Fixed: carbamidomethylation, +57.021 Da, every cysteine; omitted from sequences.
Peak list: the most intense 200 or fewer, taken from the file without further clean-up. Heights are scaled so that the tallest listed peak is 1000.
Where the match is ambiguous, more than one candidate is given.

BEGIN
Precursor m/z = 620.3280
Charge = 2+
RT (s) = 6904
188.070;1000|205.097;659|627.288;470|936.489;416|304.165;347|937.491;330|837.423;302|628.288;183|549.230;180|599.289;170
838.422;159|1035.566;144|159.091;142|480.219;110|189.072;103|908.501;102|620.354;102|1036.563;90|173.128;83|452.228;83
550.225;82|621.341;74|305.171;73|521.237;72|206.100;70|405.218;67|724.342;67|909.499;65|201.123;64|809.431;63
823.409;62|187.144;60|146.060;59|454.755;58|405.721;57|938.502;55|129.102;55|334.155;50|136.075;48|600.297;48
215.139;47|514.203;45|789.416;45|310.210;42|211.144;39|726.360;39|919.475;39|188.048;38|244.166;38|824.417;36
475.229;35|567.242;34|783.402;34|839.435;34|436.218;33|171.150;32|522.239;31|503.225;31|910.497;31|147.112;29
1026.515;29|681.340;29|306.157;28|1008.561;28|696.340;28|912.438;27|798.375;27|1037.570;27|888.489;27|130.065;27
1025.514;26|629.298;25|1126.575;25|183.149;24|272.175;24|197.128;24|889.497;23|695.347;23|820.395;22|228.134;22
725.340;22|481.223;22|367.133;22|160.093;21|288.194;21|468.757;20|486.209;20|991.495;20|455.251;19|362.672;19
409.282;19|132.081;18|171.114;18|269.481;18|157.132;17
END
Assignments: Imm-W = 159.091, Imm-W iso1 = 160.093, int(PL-CO) = 183.149, y1 = 205.097, y1 iso1 = 206.100, int(PL) = 211.144, b2 = 228.134, y2 = 304.165, y2 iso1 = 305.171, int(PLV) = 310.210, b6++ = 362.672, int(NDH) = 367.133, int(PLVV) = 409.282, a4 = 452.228, b8++ = 468.757, b4 = 480.219, b4 iso1 = 481.223, int(NDHF) = 514.203, a5 = 599.289, a5 iso1 = 600.297, b5 = 627.288, b5 iso1 = 628.288, a6 = 696.340, b6 = 724.342, b6 iso1 = 725.340, a7 = 809.431, b7-NH3 = 820.395, b7 = 837.423, b7 iso1 = 838.422, a8 = 908.501, a8 iso1 = 909.499, a8 iso2 = 910.497, b8-NH3 = 919.475, b8 = 936.489, b8 iso1 = 937.491, b8 iso2 = 938.502, b9 = 1035.566, b9 iso1 = 1036.563, b9 iso2 = 1037.570, y9 = 1126.575
Possible peptides:
1) LNDHFPLVVW, 0.99
Elemental formula: C61H86N14O14
Theoretical neutral mass: 1238.6448 Da
Precursor mass error: -2.7 ppm
Bonds covered: 8 of 9
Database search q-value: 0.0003

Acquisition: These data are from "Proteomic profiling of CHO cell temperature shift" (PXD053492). The sample was sourced from Cricetulus griseus. Sample details: strain: CHO-K1 (monoclonal antibody producing); material: cells; medium: SFM-II; treatment: temperature shift to 31 °C. Cleaved with trypsin. The instrument was Orbitrap Eclipse, and the fragmentation method was HCD.